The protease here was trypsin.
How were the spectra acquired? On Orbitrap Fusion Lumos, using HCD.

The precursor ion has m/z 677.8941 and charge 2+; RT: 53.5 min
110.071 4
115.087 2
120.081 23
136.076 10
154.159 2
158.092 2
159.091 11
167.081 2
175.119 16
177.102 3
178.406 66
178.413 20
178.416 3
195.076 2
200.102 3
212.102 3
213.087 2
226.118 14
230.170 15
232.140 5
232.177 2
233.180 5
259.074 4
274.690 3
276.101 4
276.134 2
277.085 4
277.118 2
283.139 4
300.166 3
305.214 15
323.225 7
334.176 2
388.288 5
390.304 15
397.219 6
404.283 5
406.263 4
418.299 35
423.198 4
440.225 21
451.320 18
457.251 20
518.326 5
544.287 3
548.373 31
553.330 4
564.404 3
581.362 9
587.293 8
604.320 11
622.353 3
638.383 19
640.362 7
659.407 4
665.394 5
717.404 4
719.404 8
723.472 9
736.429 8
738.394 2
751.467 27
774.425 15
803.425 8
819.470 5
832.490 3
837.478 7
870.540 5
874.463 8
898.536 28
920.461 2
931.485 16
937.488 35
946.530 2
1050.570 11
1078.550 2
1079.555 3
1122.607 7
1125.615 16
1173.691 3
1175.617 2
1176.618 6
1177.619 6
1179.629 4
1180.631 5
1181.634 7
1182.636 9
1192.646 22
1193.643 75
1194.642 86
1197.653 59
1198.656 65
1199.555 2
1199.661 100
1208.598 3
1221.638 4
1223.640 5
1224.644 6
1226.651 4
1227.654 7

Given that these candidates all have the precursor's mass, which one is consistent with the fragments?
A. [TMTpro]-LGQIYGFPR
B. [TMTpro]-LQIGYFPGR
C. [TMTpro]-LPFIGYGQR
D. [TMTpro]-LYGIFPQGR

D

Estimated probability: 0.99
Labelled peaks:
- 175.119: y1
- 232.140: y2
- 457.251: y4
- 604.320: y5
- 717.404: y6
- 774.425: y7
- 937.488: y8
- 418.299: b1
- 581.362: b2
- 638.383: b3
- 751.467: b4
- 898.536: b5
- 158.092: y1-NH3
- 440.225: y4-NH3
- 587.293: y5-NH3
- 920.461: y8-NH3
- 390.304: a1
- 723.472: a4
- 870.540: a5
- 283.139: int PQG
- 334.176: int YGI
- 120.081: F immonium
- 136.076: Y immonium
- 305.214: cleaved tag